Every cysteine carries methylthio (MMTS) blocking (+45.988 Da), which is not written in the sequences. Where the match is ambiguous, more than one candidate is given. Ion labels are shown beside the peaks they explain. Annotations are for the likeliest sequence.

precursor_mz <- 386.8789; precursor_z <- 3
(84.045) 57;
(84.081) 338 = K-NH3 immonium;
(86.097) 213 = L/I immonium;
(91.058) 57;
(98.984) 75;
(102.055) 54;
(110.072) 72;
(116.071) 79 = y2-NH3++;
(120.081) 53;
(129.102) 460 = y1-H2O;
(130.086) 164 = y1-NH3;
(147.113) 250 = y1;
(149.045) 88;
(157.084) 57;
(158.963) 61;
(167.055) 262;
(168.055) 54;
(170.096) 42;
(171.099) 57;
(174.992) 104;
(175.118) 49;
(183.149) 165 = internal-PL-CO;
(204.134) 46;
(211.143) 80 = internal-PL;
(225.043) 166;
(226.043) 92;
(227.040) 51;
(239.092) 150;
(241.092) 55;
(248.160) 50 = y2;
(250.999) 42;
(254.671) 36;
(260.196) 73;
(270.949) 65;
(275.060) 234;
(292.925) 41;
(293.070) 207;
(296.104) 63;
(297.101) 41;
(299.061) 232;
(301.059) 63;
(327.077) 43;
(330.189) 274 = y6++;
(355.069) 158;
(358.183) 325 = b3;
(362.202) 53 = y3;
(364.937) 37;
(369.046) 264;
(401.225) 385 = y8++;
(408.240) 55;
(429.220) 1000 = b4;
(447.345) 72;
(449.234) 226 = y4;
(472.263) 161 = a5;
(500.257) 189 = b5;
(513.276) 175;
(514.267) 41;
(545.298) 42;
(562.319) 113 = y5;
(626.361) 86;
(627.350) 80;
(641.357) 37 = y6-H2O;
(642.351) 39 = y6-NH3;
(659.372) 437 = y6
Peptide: RSNAAPLSNTK
Confidence: 0.99
Molecular formula: C47H83N17O17
Cleavages seen: 8 of 10
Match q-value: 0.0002
Species: Homo sapiens

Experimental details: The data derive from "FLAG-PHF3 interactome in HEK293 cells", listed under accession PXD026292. The sample comes from Homo sapiens. The sample: strain: HEK293T; material: cells (anti-FLAG immunoprecipitate); time: 48 h after transfection. Proteolysis: trypsin. Fragmentation was carried out by HCD, with Q Exactive as the instrument.